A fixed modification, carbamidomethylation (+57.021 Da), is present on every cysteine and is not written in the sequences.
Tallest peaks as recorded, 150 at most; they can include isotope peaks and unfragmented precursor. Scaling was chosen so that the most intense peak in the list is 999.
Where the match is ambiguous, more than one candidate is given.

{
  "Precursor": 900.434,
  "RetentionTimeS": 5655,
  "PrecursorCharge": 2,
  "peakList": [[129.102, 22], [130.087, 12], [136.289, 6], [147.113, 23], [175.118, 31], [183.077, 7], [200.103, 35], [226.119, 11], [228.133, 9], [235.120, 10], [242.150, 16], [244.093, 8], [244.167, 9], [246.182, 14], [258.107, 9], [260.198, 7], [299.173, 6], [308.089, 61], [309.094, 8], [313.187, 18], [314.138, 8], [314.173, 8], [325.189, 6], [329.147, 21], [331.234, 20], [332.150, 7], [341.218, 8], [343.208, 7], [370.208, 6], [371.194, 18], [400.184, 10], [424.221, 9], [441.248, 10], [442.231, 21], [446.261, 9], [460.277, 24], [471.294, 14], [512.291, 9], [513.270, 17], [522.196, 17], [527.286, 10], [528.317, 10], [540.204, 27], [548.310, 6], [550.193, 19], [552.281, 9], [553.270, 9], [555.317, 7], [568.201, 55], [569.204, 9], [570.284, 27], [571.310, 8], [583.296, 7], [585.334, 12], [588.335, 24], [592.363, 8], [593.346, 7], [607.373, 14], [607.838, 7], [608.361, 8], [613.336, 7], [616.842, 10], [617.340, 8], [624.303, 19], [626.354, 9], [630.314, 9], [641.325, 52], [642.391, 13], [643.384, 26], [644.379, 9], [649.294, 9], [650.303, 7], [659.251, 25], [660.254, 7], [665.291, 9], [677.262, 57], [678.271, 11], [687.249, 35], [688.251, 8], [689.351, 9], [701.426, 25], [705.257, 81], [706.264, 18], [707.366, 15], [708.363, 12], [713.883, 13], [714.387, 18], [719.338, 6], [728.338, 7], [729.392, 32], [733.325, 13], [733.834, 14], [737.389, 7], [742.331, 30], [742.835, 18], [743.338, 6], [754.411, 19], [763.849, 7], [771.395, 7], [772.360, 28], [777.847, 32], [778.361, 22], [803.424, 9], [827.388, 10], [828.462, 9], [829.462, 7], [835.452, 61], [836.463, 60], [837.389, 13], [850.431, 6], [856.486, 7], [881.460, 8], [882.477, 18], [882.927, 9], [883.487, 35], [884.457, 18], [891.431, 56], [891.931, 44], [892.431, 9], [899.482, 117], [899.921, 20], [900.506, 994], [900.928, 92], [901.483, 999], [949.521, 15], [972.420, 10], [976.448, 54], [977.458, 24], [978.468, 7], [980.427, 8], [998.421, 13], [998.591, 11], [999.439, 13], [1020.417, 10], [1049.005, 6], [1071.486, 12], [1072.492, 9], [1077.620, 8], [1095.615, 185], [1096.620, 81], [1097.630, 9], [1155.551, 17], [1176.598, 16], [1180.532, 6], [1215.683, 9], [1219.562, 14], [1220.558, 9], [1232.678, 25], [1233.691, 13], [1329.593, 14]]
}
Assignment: EEDGHHPGLVGSGGPGAVK
Chance of being right: 99%
Modifications: none
Chemical formula: C76H118N24O27
Protein: Cell cycle control protein (tmem30aa, F1QEI3)
Protein's organism: Danio rerio
Observed mass: 1798.853 Da
Assignments:
- y1-H2O, 129.102
- y1-NH3, 130.087
- y1, 147.113
- int PGA, 226.119
- int GAV, 228.133
- y2, 246.182
- int PGAV, 325.189
- y5, 471.294
- y6, 528.317
- a5, 540.204
- y13++, 548.310
- b5-H2O, 550.193
- b5, 568.201
- b5 isotope, 569.204
- y7, 585.334
- y14-H2O++, 607.838
- y14++, 616.842
- y14++ isotope, 617.340
- b14++, 665.291
- a6, 677.262
- a6 isotope, 678.271
- b6-H2O, 687.249
- b6-H2O isotope, 688.251
- b6, 705.257
- b6 isotope, 706.264
- y16++, 713.883
- y16++ isotope, 714.387
- y9, 729.392
- b16-H2O++, 733.325
- b16++, 742.331
- b16++ isotope, 742.835
- b16++ 2nd isotope, 743.338
- y17++, 771.395
- b17++, 777.847
- b18++, 827.388
- y10, 828.462
- y10 isotope, 829.462
- p-H2O++, 891.431
- p-H2O++ isotope, 891.931
- p-H2O++ 2nd isotope, 892.431
- b9, 972.420
- b10, 1071.486
- b10 isotope, 1072.492
- y13-H2O, 1077.620
- y13, 1095.615
- y13 isotope, 1096.620
- y13 2nd isotope, 1097.630
- y14, 1232.678
- y14 isotope, 1233.691
- b14, 1329.593

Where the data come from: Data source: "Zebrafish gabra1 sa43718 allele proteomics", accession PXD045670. This sample is of Danio rerio origin. Proteomics of whole brain homogenates from zebrafish larvae carrying the gabra1 sa43718 nonsense allele compared with wildtype siblings. Pools of nine brains per genotype with two biological replicates were analysed to find proteins with abnormal expression after loss of gabra1 function. Conditions of this sample: material: whole brain homogenate. Cleavage enzyme: trypsin. The spectra were recorded on Q Exactive.